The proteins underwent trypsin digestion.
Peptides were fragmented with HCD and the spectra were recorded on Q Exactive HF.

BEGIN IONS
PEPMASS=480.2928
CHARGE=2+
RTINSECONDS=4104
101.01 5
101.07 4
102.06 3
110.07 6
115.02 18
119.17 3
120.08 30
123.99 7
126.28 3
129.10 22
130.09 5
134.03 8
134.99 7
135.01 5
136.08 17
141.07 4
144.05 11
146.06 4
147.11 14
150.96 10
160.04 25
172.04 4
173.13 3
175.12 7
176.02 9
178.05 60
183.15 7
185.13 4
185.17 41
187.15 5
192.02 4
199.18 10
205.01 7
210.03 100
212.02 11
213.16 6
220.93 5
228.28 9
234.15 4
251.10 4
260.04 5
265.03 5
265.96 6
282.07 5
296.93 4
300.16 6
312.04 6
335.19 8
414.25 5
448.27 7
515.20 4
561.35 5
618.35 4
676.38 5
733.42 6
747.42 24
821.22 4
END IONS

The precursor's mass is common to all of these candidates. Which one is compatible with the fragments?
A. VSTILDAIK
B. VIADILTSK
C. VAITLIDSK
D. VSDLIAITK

Select B (VIADILTSK). Matched fragment ions of the b and y series: 1 for A, 7 for B, 3 for C and 1 for D.

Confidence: almost certain, 99%
Fragment ions: y1 = 147.11, y2 = 234.15, y3 = 335.19, y4 = 448.27, y6 = 676.38, y7 = 747.42, b2 = 213.16, y1-H2O = 129.10, y1-NH3 = 130.09, a2 = 185.17